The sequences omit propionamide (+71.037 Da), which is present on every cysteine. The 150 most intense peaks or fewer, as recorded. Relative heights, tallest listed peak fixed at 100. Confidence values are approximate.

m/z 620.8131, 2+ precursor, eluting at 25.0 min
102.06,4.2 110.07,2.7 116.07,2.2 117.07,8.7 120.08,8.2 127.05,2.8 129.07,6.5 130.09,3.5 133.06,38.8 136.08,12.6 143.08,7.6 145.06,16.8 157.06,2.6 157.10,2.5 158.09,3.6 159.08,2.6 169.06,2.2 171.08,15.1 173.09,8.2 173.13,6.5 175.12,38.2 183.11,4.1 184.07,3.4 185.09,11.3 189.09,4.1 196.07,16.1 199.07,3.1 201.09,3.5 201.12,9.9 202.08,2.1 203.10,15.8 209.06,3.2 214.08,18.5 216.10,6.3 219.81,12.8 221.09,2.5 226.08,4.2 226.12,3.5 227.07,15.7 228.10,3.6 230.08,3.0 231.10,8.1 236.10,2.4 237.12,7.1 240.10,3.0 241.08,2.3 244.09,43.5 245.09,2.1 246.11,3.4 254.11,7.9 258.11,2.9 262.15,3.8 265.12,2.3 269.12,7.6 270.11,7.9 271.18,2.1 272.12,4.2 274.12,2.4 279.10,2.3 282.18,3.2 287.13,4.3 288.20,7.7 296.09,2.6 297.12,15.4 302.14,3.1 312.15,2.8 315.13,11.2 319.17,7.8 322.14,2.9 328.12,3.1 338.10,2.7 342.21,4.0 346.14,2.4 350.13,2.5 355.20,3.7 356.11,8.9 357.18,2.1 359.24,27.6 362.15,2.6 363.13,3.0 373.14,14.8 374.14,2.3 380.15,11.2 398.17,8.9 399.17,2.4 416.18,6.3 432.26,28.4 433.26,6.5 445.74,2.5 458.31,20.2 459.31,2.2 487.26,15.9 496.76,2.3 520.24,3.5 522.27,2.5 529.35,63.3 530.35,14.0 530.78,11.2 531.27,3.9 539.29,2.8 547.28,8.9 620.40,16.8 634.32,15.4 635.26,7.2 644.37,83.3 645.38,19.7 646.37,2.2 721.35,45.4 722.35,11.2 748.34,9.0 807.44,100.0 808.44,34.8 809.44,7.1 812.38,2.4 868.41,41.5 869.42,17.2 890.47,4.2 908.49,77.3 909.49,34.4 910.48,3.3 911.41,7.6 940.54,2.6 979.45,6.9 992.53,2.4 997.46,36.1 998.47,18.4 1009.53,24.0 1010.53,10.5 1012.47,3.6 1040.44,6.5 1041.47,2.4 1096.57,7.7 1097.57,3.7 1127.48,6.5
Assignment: GSSTTYDAVAIR (confidence 99%)
Modified residues: none
Mass error: +1.7 ppm
Matched intensity: 48%
Backbone bonds with an ion: 10 of 11
Neutral mass: 1239.612 Da
Order not shown by the fragments: G1-S2
Marked peaks: 175.12 = y1 | 288.20 = y2 | 359.24 = y3 | 458.31 = y4 | 529.35 = y5 | 644.37 = y6 | 807.44 = y7 | 908.49 = y8 | 1009.53 = y9 | 1096.57 = y10 | 145.06 = b2 | 158.09 = y1-NH3 | 271.18 = y2-NH3 | 342.21 = y3-NH3 | 890.47 = y8-H2O | 445.74 = y8-H2O 2+ | 127.05 = b2-H2O | 214.08 = b3-H2O | 315.13 = b4-H2O | 416.18 = b5-H2O | 117.07 = a2 | 171.08 = ST-H2O internal | 185.09 = TT-H2O internal | 189.09 = ST internal | 203.10 = TT internal | 237.12 = TY-CO internal | 265.12 = TY internal | 350.13 = YDA internal | 357.18 = DAVA internal | 136.08 = imm Y | 459.31 = y4 13C | 530.35 = y5 13C | 645.38 = y6 13C | 808.44 = y7 13C | 809.44 = y7 13C2 | 909.49 = y8 13C | 1097.57 = y10 13C
Probably mixed in: DQEFSSDLGSR/2 at m/z 620.77, with 244.09 = b2 | 262.15 = y2 | 319.17 = y3 | 373.14 = b3 | 432.26 = y4 | 547.28 = y5 | 634.32 = y6 | 721.35 = y7 | 868.41 = y8 | 997.46 = y9

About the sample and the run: The proteins were cleaved with trypsin. Spectra from Q Exactive.